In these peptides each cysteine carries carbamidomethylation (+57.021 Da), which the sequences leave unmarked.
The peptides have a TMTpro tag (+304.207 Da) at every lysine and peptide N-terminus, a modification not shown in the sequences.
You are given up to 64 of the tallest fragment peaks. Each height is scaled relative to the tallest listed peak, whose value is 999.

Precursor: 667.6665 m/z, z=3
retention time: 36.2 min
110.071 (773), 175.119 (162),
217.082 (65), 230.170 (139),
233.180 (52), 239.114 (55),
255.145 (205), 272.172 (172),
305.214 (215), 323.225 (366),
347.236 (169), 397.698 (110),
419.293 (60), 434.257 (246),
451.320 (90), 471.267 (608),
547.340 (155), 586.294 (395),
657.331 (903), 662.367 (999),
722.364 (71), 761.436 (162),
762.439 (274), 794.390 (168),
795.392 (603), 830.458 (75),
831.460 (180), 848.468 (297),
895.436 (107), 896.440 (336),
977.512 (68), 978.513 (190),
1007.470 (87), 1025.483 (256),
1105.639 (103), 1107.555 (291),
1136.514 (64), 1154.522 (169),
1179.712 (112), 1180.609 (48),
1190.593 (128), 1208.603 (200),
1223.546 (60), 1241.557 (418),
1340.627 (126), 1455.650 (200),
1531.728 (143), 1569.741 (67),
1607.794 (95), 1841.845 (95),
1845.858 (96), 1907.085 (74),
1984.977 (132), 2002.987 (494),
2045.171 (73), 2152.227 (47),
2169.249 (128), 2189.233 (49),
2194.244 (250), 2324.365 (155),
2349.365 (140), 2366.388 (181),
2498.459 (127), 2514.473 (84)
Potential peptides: {"EIDVSEETHADAQPR": 0.99}
Modifications: only the fixed ones
Theoretical neutral mass: 1999.9772 Da
Mass error: +0.3 ppm
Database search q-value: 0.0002
Species: Rattus norvegicus
Precursor neutral mass: 1999.978 Da
Residues whose order the peaks leave open: A12-Q13
Identified fragments: 175.119 (y1) | 272.172 (y2) | 471.267 (y4) | 586.294 (y5) | 657.331 (y6) | 794.390 (y7) | 397.698 (y7++) | 895.436 (y8) | 434.257 (b1) | 547.340 (b2) | 662.367 (b3) | 761.436 (b4) | 848.468 (b5) | 977.512 (b6) | 255.145 (y2-NH3) | 830.458 (b5-H2O) | 217.082 (int(SE)) | 239.114 (int(TH)) | 110.071 (Imm-H) | 305.214 (intact tag)

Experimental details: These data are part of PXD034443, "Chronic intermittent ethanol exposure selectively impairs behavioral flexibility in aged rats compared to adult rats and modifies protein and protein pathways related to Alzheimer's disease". The sample material stems from Rattus norvegicus. Experimental condition: material: hippocampus; time: young adult (8 weeks old at start); tmt mix: ethanol gavage and water gavage rats; fraction: 24. Peptides were produced with trypsin as the protease. MS/MS acquired on Q Exactive HF.